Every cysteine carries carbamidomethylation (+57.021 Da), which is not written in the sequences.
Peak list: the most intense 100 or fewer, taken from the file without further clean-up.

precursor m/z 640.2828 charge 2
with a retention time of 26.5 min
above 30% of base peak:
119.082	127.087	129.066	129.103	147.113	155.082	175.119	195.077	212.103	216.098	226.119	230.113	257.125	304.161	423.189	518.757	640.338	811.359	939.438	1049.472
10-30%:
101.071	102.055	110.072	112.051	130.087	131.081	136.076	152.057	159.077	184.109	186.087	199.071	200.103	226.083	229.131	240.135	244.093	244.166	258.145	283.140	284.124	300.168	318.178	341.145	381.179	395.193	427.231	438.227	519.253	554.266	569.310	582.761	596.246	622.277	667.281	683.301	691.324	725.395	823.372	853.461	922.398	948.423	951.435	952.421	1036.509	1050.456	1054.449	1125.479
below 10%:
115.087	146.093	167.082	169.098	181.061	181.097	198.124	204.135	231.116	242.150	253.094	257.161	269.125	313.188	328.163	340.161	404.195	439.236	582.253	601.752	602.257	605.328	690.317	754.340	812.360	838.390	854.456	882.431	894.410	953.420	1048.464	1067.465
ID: GPADQGATYDER
Confidence: 0.99
Theoretical neutral mass: 1278.5477 Da; Precursor mass error: +2.6 ppm; Intensity explained: 32%; Cleavages seen: 9 of 11; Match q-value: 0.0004; Protein: Large ribosomal subunit protein uL2 C-terminal domain-containing protein (mrpl-2, O45110); Residues: 95-106; Species: Caenorhabditis elegans; Observed mass: 1278.551 Da; Order taken from the database: G1-P2, Y9-D10
Annotated peaks: immonium Q at 101.071, immonium E at 102.055, a2 at 127.087, immonium Y at 136.076, b2 at 155.082, y1 at 175.119, a3 at 198.124, internal-GAT-H2O at 212.103, b3 at 226.119, internal-GAT at 230.113, internal-GAT isotope at 231.116, internal-QGA at 257.125, internal-PAD at 284.124, y2 at 304.161, b4 at 341.145, y4 at 582.253, y5 at 683.301, y6 at 754.340, y7 at 811.359, y7 isotope at 812.360, y8-NH3 at 922.398, y9 at 1054.449, y10 at 1125.479

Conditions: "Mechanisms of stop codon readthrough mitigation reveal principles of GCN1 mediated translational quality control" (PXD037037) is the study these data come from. The study's record names Caenorhabditis elegans and Homo sapiens. Digest: trypsin. Tandem mass spectra were obtained on Q Exactive HF by means of HCD fragmentation.